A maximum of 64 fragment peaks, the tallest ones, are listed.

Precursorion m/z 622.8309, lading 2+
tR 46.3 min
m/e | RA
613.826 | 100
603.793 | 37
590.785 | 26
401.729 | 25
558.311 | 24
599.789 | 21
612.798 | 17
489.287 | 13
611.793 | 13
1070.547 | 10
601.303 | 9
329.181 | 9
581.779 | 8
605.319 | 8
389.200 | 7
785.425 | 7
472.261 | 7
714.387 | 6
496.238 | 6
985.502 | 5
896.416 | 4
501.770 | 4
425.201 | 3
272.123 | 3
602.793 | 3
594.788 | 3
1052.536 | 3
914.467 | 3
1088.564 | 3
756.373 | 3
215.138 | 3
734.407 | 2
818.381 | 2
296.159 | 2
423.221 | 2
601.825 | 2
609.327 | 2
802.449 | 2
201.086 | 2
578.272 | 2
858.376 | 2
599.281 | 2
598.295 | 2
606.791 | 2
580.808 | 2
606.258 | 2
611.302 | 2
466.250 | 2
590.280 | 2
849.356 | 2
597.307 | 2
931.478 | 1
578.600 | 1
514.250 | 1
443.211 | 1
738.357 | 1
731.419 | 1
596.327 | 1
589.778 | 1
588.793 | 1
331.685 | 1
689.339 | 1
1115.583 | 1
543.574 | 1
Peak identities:
y4: 489.287
y6: 731.419
y7: 802.449
y7²⁺: 401.729
y8²⁺: 466.250
y9²⁺: 501.770
y10²⁺: 558.311
b4: 443.211
b5: 514.250
b7: 756.373
b10: 1070.547
y4-NH3: 472.261
y5-NH3: 601.303
y6-NH3: 714.387
y7-NH3: 785.425
y8-NH3: 914.467
y9-NH3: 985.502
b3-H2O: 296.159
b4-H2O: 425.201
b5-H2O: 496.238
b6-H2O: 609.327
b7-H2O: 738.357
b10-H2O: 1052.536
a2: 215.138
parent-H2O²⁺: 613.826
int. AE: 201.086
int. AEA: 272.123
Hits:
  Q[Deamidated]IAEALESARR [0.99]
Mods: deamidation on Q1 | Calculated monoisotopic mass: 1243.6521 Da | Precursor error: -3.9 ppm | Explained intensity: 56% | Cleavages seen: 7 of 10 | Precursor neutral mass: 1243.647 Da

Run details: The sample was digested using trypsin. These are CID spectra acquired on LTQ Orbitrap Velos.